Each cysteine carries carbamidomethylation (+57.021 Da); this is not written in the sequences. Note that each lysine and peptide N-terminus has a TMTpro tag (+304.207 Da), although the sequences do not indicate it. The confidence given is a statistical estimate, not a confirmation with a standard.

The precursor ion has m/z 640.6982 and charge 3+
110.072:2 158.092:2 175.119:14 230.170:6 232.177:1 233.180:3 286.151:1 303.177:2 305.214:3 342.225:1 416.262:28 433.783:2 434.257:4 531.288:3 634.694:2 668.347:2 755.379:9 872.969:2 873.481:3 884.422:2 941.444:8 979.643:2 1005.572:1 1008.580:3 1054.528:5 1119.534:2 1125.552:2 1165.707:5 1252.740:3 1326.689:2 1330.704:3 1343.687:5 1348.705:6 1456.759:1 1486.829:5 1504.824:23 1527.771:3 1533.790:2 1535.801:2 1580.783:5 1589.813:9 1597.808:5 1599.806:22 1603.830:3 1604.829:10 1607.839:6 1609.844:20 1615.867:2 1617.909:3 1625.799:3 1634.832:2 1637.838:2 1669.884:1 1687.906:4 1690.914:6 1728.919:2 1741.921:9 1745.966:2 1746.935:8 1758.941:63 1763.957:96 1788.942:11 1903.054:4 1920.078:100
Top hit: EKLGESHDLQR
How sure: confident
Chemical formula: C70[13C]14H140N20[15N]4O26
Theoretical neutral mass: 1919.0722 Da
Error: +0.3 ppm
Explained intensity: 41%
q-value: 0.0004
From protein: Spectrin alpha chain, non-erythrocytic 1 (SPTAN1, A0A9F2WB58)
Taxon: Python bivittatus
Measured neutral mass: 1919.073 Da
Fragment annotation: [(1920.08, "prec+"), (416.26, "y3+"), (1504.82, "b8+"), (175.12, "y1+"), (755.38, "y6+"), (941.44, "y8+"), (1486.83, "y10+"), (1054.53, "y9+"), (1165.71, "b5+"), (434.26, "b1+"), (1252.74, "b6+"), (305.21, "intact tag"), (1617.91, "b9+"), (873.48, "b10++"), (531.29, "y4+"), (979.64, "b3+"), (668.35, "y5+"), (433.78, "b2++"), (110.07, "immonium H"), (884.42, "y7+"), (1745.97, "b10+"), (634.69, "prec-H2O+++"), (303.18, "y2+"), (158.09, "y1-NH3+"), (286.15, "y2-NH3+")]

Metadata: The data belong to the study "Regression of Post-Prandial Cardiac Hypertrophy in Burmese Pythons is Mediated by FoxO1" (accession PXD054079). The specimen is from Python bivittatus. Experimental condition: material: heart ventricle tissue; mixed: pooled feeding timepoints (TMT multiplex). Digestion was done with trypsin. The mass spectrometer was Q Exactive HF-X. Fragments with a clear isotope pattern were recalculated as singly charged ions.